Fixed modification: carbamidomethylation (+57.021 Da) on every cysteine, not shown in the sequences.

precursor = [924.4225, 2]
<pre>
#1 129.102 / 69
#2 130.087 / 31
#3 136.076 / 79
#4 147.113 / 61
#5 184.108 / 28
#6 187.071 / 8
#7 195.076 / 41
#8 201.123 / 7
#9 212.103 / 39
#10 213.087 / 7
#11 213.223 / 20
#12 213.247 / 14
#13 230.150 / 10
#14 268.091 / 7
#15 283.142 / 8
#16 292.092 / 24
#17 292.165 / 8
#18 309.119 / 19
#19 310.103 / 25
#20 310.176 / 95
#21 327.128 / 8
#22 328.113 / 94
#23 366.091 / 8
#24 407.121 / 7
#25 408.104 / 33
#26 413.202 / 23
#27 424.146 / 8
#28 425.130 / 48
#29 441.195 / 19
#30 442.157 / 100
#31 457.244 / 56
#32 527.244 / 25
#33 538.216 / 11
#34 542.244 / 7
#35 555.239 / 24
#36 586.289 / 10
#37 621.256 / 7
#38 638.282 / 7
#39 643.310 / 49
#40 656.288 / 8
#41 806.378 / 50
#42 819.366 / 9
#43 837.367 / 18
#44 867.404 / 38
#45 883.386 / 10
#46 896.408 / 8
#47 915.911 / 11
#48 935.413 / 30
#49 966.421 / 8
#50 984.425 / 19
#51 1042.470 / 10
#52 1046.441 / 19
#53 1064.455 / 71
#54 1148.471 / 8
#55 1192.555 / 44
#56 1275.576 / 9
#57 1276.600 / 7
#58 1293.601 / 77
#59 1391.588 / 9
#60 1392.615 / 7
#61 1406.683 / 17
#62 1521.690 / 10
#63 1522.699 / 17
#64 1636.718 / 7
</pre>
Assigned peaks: 147.11 (y1 +K) | 310.18 (y2 +Y) | 457.24 (y3 +F) | 586.29 (y4 +E) | 643.31 (y5 +G) | 806.38 (y6 +Y) | 935.41 (y7 +E) | 1064.46 (y8 +E) | 1192.56 (y9 +K) | 1293.60 (y10 +T) | 1406.68 (y11 +I) | 1636.72 (y13 +DD) | 867.40 (y14 2+ +P) | 212.10 (b2 +NP) | 327.13 (b3 +D) | 442.16 (b4 +D) | 555.24 (b5 +I) | 656.29 (b6 +T) | 1042.47 (b9 +KEE) | 1391.59 (b12 +YGE) | 129.10 (y1-H2O) | 130.09 (y1-NH3) | 292.17 (y2-H2O) | 1046.44 (y8-H2O) | 1275.58 (y10-H2O) | 195.08 (b2-NH3) | 309.12 (b3-H2O) | 310.10 (b3-NH3) | 424.15 (b4-H2O) | 425.13 (b4-NH3) | 538.22 (b5-NH3) | 638.28 (b6-H2O) | 896.41 (b8-NH3) | 184.11 (a2) | 527.24 (a5) | 915.91 (precursor-NH3 2+) | 187.07 (int(GE)) | 213.09 (int(PD)) | 230.15 (int(TK)) | 328.11 (int(PDD)) | 441.20 (int(PDDI)) | 542.24 (int(PDDIT)) | 136.08 (imm(Y))
Top hit: NPDDITKEEYGEFYK
Assignment confidence: almost certain, 99%
Mods: none
Elemental formula: C83H118N18O30
Error: +2.3 ppm
Matched intensity: 84%
Backbone bonds with an ion: 14 of 14
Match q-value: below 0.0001
Protein match: Histidine kinase/HSP90-like ATPase domain-containing protein (DPMN_094843, A0A9D4L5F0)
Protein positions: 290-304
Neutral mass: 1846.830 Da
Stretches of unproven order: none

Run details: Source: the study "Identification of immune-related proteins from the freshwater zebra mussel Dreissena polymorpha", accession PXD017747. Sample from Dreissena polymorpha. Cleaved with trypsin. Instrument | Q Exactive HF.